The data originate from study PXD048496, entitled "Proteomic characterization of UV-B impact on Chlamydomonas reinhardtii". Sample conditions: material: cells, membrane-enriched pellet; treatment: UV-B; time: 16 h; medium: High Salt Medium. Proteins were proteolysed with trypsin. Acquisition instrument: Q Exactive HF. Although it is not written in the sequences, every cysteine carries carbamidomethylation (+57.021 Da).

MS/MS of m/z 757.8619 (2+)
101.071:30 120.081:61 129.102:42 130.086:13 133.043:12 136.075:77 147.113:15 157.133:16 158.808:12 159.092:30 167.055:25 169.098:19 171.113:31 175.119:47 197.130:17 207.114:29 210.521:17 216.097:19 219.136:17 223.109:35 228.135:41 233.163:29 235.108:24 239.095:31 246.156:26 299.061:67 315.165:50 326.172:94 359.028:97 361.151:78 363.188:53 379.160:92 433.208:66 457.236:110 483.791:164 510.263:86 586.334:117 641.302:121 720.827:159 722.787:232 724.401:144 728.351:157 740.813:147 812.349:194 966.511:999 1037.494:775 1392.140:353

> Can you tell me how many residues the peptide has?
Length: 13 residues.

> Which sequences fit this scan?
YSQVAPLDMFSEK, high, 99%

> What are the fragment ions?
101.071: Q immonium | 120.081: F immonium | 129.102: y1-H2O+ | 130.086: y1-NH3+ | 136.075: Y immonium | 147.113: y1+ | 223.109: a2+ | 315.165: internal SQV | 326.172: internal PLD | 361.151: b3-H2O+ | 363.188: y3+ | 379.160: b3+ | 510.263: y4+ | 641.302: y5+ | 1037.494: y9+

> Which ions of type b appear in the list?
b3.

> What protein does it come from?
fumarate hydratase (CHLRE_06g254400v5, A8HYA9), residues 195 to 207.

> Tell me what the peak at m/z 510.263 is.
At m/z 510.263 the ion is y4+, which denotes the last 4 residues (FSEK), charge 1+.